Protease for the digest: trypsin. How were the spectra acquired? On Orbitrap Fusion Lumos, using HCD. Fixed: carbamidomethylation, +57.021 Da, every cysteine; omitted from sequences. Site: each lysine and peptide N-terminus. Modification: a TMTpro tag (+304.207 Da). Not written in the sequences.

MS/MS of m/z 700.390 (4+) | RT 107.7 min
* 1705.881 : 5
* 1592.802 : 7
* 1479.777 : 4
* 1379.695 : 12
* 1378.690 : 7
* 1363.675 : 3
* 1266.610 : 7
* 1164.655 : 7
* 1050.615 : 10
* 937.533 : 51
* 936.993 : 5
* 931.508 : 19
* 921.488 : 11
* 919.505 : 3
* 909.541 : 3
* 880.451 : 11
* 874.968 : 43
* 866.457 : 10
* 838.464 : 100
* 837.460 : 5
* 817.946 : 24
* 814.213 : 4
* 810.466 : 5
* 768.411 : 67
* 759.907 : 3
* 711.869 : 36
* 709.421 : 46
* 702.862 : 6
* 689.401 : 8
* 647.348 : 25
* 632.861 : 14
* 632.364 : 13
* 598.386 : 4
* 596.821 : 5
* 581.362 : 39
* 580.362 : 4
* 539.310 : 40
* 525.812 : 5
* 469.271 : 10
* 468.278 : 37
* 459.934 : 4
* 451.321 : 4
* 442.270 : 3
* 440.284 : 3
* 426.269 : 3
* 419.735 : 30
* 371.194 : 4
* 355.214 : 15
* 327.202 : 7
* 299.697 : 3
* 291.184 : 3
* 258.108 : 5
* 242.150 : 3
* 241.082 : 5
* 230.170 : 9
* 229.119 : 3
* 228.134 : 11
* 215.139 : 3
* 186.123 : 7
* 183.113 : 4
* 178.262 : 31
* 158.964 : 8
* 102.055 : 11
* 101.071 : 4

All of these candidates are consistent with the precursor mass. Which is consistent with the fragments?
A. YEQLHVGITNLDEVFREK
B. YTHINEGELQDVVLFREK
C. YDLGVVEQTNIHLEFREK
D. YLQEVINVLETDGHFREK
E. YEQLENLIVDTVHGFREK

Answer: D, YLQEVINVLETDGHFREK.

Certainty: confident, 99%
Annotation: 451.32 is y1, 580.36 is y2, 442.27 is y4(2+), 539.31 is y6(2+), 596.82 is y7(2+), 647.35 is y8(2+), 711.87 is y9(2+), 768.41 is y10(2+), 817.95 is y11(2+), 874.97 is y12(2+), 931.51 is y13(2+), 468.28 is b1, 581.36 is b2, 709.42 is b3, 838.46 is b4, 937.53 is b5, 1050.62 is b6, 1164.66 is b7, 702.86 is y9-H2O(2+), 866.46 is y12-NH3(2+), 440.28 is a1, 810.47 is a4, 909.54 is a5, 228.13 is internal IN, 229.12 is internal EV, 242.15 is internal LQ, 258.11 is internal QE, 327.20 is internal VIN, 371.19 is internal LQE, 426.27 is internal VINV, 101.07 is imm. Q, 102.06 is imm. E